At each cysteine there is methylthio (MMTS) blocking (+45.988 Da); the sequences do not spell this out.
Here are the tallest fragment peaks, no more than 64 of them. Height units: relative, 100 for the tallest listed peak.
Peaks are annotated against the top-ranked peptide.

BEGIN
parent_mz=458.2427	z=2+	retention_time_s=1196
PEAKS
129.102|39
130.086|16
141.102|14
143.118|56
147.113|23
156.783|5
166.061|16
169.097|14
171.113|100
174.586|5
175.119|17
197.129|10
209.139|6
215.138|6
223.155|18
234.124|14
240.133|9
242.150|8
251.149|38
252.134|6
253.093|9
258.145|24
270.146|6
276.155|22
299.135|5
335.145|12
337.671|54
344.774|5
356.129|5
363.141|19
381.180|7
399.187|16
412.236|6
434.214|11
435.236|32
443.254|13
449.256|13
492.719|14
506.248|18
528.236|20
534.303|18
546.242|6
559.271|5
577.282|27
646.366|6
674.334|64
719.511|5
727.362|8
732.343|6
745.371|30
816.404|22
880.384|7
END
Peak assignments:
147.113 y1
276.155 y2
506.248 y4
577.282 y5
674.334 y6
337.671 y6 2+
745.371 y7
816.404 y8
171.113 b2
242.150 b3
129.102 y1-H2O
130.086 y1-NH3
258.145 y2-H2O
559.271 y5-H2O
727.362 y7-H2O
143.118 a2
141.102 AP-CO internal
169.097 AP internal
240.133 AAP internal
252.134 PAT-H2O internal
270.146 PAT internal
399.187 PATE internal
Candidate: VAAPATEEK, 99%
Modified residues: none
Monoisotopic mass: 914.4709 Da
Explained intensity: 62%
Cleavages seen: 7 of 8
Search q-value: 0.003
Protein's organism: Marchantia polymorpha
Order taken from the database: T6-E7

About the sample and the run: The origin of the sample is Marchantia polymorpha. Protease: trypsin. MS instrument: Orbitrap Exploris 480 | fragmentation: HCD.